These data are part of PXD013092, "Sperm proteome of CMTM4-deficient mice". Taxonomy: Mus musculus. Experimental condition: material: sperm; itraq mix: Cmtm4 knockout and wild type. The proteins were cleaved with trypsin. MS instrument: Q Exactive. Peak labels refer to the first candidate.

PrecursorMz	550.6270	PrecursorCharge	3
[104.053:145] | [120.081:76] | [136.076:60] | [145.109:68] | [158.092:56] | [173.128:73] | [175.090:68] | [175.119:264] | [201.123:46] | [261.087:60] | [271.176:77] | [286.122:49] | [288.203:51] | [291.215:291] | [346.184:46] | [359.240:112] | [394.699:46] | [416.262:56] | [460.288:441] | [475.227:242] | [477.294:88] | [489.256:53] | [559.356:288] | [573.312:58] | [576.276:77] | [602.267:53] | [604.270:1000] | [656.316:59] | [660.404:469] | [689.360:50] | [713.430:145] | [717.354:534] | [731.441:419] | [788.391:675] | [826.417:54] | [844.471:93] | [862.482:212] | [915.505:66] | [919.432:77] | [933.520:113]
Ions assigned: 604.270 -> b4, 788.391 -> b6, 717.354 -> b5, 660.404 -> y6, 460.288 -> y4, 731.441 -> y7, 559.356 -> y5, 175.119 -> y1, 475.227 -> b3, 862.482 -> y8, 104.053 -> imm(M), 713.430 -> y7-H2O, 933.520 -> y9, 359.240 -> y3, 844.471 -> y8-H2O, 919.432 -> b7, 576.276 -> a4, 271.176 -> y2-NH3, 173.128 -> int. TV-CO, 145.109 -> whole tag, 915.505 -> y9-H2O, 158.092 -> y1-NH3, 288.203 -> y2, 689.360 -> a5, 346.184 -> b2, 201.123 -> int. TV
Ranked matches:
1) [iTRAQ4plex]-SNEEIAMATVTALR (confidence 99%)
Molecular formula: C66[13C]3H120N19[15N]O24S; Precursor error: +0.9 ppm; Specificity: one end was not made by the enzyme; Order not shown by the fragments: S1-N2